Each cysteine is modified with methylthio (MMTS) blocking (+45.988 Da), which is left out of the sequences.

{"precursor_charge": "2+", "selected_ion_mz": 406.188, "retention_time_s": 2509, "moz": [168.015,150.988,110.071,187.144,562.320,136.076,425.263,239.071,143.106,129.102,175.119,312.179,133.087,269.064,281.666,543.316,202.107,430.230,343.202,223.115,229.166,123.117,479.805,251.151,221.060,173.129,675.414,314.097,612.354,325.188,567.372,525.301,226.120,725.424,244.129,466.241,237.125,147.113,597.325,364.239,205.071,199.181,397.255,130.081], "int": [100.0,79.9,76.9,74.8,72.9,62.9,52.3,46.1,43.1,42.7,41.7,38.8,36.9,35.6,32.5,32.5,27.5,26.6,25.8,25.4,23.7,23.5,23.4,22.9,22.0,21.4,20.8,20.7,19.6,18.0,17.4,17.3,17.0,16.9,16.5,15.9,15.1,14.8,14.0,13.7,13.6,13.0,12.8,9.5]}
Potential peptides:
- DKVSLTC: confident
Mods: only the fixed ones
Calculated monoisotopic mass: 810.3616 Da
Explained intensity: 21%
Precursor neutral mass: 810.361 Da
Peptide ends: one end was not made by the enzyme
Stretches of unproven order: D1-K2
What each peak is: 168.015 = y1; 226.120 = b2-H2O; 244.129 = b2; 269.064 = y2; 325.188 = b3-H2O; 343.202 = b3; 430.230 = b4; 525.301 = b5-H2O; 543.316 = b5

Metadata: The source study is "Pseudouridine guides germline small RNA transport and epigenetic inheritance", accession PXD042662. Organism: Arabidopsis thaliana. Experimental condition: extract: anti-GFP immunoprecipitation. Proteolysis was carried out with trypsin. Instrument = Orbitrap Exploris 480.